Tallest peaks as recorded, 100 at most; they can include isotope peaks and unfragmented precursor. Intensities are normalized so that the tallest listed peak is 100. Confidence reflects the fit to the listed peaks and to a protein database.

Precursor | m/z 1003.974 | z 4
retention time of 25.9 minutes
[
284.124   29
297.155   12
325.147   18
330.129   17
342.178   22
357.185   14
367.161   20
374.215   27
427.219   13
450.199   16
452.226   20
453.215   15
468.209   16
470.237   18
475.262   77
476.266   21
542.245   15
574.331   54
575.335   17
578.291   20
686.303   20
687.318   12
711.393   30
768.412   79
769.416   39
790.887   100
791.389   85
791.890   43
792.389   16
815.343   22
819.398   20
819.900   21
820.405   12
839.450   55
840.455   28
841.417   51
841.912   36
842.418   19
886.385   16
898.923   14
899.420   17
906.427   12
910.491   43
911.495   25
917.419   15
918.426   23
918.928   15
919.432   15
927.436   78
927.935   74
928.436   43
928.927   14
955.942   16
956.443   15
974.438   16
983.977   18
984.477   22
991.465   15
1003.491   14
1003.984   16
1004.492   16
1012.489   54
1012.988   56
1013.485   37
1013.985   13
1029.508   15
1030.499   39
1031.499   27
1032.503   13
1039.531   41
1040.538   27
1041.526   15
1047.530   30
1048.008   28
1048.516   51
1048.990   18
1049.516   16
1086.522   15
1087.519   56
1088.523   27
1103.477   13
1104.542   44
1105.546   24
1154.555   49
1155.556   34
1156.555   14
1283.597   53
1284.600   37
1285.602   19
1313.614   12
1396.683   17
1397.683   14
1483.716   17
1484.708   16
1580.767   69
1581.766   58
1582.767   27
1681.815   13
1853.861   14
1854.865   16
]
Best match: QAAAQPHTE[Carbamidomethyl]IPEGTTAEEAGIGDTPSLEDEAAGHVTQAR
Estimated probability: 0.45
Could also be: QAAAQPH[Carbamidomethyl]TEIPEGTTAEEAGIGDTPSLEDEAAGHVTQAR - 0.20
The fragments leave the site open.
Neutral mass: 4011.867 Da
Matched peaks under the best match: 374.215 y3, 475.262 y4, 574.331 y5, 711.393 y6, 768.412 y7, 839.450 y8, 910.491 y9, 1039.531 y10, 1154.555 y11, 1283.597 y12, 1396.683 y13, 1483.716 y14, 1580.767 y15, 790.887 y15(2+), 1681.815 y16, 841.417 y16(2+), 898.923 y17(2+), 1853.861 y18, 927.436 y18(2+), 983.977 y19(2+), 1012.489 y20(2+), 1048.008 y21(2+), 1313.614 y26(2+), 342.178 b4, 470.237 b5, 991.465 b9, 1104.542 b10, 357.185 y3-NH3, 918.426 y18-H2O(2+), 325.147 b4-NH3, 452.226 b5-H2O, 453.215 b5-NH3, 687.318 b7-NH3, 974.438 b9-NH3, 1086.522 b10-H2O, 1087.519 b10-NH3, 284.124 internal-PEG, 297.155 internal-AQP, 330.129 internal-AEE, 427.219 internal-PSLE, 542.245 internal-PSLED, 476.266 y4+i, 575.335 y5+i, 769.416 y7+i, 791.389 y15(2+)+i, 791.890 y15(2+)+2i, 792.389 y15(2+)+3i, 840.455 y8+i, 841.912 y16(2+)+i, 842.418 y16(2+)+2i, 899.420 y17(2+)+i, 911.495 y9+i, 918.928 y18-H2O(2+)+i, 919.432 y18-H2O(2+)+2i, 927.935 y18(2+)+i, 928.436 y18(2+)+2i, 984.477 y19(2+)+i, 1012.988 y20(2+)+i, 1013.485 y20(2+)+2i, 1013.985 y20(2+)+3i, 1040.538 y10+i, 1048.516 y21(2+)+i, 1088.523 b10-NH3+i, 1105.546 b10+i, 1155.556 y11+i, 1156.555 y11+2i, 1284.600 y12+i, 1285.602 y12+2i, 1397.683 y13+i, 1484.708 y14+i, 1581.766 y15+i, 1582.767 y15+2i, 1854.865 y18+i

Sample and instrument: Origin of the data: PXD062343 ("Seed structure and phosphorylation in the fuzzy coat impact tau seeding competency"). Material from Homo sapiens was analysed. In vitro kinase reaction (2.5 h, 30 °C); SDS-PAGE band excised, reduced, alkylated, in-gel trypsin digest; nano C18 LC (30 min gradient) on Orbitrap Exploris 480, DDA with HCD; phosphosite search with Proteome Discoverer. Recorded for this sample: treatment: SAPK4 (MAPK13) kinase. The digesting enzyme was trypsin. These are HCD spectra acquired on Orbitrap Exploris 480.